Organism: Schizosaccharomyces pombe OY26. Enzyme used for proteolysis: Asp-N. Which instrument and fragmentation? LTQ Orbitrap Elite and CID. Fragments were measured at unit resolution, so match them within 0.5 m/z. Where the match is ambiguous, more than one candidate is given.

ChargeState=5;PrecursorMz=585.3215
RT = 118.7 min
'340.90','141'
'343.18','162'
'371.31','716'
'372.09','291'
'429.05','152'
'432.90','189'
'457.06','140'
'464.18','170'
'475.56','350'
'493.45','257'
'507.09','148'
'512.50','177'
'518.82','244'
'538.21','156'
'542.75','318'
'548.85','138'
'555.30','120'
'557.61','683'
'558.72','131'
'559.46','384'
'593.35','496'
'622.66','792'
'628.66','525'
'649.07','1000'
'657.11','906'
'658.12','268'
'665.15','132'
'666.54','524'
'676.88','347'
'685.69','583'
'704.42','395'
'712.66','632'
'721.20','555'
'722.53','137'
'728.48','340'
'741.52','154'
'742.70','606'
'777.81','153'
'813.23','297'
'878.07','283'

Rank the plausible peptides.
DARNKLNDLEEALQQAKEDLARLLR, very strong

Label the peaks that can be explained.
343.18,b3
371.31,y6 2+
457.06,b4
464.18,b8 2+
493.45,y8 2+
518.82,y13 3+
557.61,y4 or y9 2+
628.66,y5 or y16 3+
657.11,y11 2+
685.69,b12 2+
704.42,y18 3+
721.20,y12 2+
741.52,y6
742.70,y19 3+
777.81,y13 2+
813.23,y14 2+

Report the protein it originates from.
Keratin, type II cytoskeletal 2 epidermal (KRT2, P35908, Homo sapiens), residues 437 to 461.

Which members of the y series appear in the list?
y6, y8, y11, y12, y13, y14, y18 and y19.

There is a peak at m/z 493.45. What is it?
That's y8 2+ at m/z 493.45, in other words the last 8 residues (EDLARLLR), charge 2+.

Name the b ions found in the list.
b3, b4, b8 and b12.